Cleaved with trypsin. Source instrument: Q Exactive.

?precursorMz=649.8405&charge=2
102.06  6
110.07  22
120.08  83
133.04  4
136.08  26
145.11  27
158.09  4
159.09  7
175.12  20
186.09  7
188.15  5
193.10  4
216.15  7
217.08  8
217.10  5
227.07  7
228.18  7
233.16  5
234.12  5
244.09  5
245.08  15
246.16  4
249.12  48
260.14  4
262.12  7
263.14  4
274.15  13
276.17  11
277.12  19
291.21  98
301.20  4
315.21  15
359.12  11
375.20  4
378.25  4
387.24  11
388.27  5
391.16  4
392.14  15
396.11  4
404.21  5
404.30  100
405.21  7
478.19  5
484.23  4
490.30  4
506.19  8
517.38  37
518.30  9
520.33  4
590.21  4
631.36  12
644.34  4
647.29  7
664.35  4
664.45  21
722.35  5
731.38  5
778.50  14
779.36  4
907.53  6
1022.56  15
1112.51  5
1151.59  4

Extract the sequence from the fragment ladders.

The neutral mass of the precursor (m/z 649.8405, 2+) is 1297.666 Da.

The y series is read from the C-terminus and starts from water plus a proton (19.018):
y1 291.21: +272.19 = K(+144.10)
y2 404.30: +113.09 = L/I
y3 517.38: +113.08 = L/I
y4 664.45: +147.07 = F
y5 778.50: +114.05 = N
y6 907.53: +129.03 = E
y7 1022.56: +115.03 = D
Delta (MH+ - last y): 276.11 = perhaps E + F (order unknown)

b ladder (N-terminus first), start = proton (1.007):
b2 277.12: +276.11 = perhaps E + F (order unknown)
b3 392.14: +115.02 = D

From these steps alone: (276.11 Da)DENFLLK[+144.1021]. L stands for leucine or isoleucine, which have the same mass.

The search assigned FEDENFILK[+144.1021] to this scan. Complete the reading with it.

The gap of 276.11 is FE, calculated 276.111.
Peptide mass: 1297.668 Da (calculated).

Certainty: 0.99
Ions assigned: E immonium (102.06), F immonium (120.08), tag ion (145.11), int. ED-28 (217.08), int. ED-18 (227.07), int. NF-28 (234.12), int. EN (244.09), int. ED (245.08), a2 (249.12), int. NF (262.12), b2 (277.12), y1 (291.21), int. DEN (359.12), int. NFI (375.20), int. ENF (391.16), b3 (392.14), y2 (404.30), int. DENF (506.19), y3 (517.38), y4 (664.45), y5 (778.50), y6 (907.53), y7 (1022.56)